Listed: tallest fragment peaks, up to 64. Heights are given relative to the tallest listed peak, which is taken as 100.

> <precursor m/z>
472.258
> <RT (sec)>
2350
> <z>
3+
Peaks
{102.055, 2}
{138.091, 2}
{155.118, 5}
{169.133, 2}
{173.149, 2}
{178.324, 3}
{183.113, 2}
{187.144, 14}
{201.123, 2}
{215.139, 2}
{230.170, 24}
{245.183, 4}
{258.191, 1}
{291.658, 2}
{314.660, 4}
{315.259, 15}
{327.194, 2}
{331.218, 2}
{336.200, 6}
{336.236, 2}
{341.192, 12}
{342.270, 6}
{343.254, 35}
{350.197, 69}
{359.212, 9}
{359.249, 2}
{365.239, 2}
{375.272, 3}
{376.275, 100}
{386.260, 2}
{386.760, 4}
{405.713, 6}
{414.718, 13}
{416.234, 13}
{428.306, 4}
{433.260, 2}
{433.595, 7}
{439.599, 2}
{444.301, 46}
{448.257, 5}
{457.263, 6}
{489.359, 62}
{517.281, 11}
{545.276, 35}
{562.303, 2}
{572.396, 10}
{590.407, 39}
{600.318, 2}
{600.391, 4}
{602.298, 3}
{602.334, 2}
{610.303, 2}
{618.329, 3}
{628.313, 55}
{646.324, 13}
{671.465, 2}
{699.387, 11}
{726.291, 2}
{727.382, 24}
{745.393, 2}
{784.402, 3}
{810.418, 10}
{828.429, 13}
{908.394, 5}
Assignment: (+229.16)-EGET(+79.97)VTLK(+229.16) (good, 95%)
Theoretical neutral mass: 1413.7522 Da; Bonds covered: 7 of 7; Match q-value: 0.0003; Source protein: Myomesin 2 (Myom2, Q14BI5); Protein positions: 291-298; Protein's organism: Mus musculus; Precursor neutral mass: 1413.752 Da; Order not shown by the fragments: none
Peaks accounted for: 376.275 y1, 489.359 y2, 245.183 y2++, 590.407 y3, 359.212 b1, 416.234 b2, 545.276 b3, 726.291 b4, 359.249 y1-NH3, 572.396 y3-H2O, 671.465 y4-H2O, 336.236 y4-H2O++, 386.760 y5-H3PO4++, 628.313 b4-H3PO4, 727.382 b5-H3PO4, 828.429 b6-H3PO4, 908.394 b6-H2O, 331.218 a1, 517.281 a3, 439.599 precursor-H3PO4+++, 183.113 int VT-H2O, 187.144 int TL-CO, 201.123 int VT, 215.139 int TL, 102.055 immonium E, 230.170 whole tag

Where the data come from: The sample comes from Mus musculus. Sample details: strain: C57BL/6J; material: quadriceps muscle; extract: TiO2 phosphopeptide enrichment (acetyl-lysine flow-through); sex: female; mixed groups: young, aged, aged + Corylin, pooled reference. The protease here was trypsin. Data acquired on Orbitrap Fusion Lumos.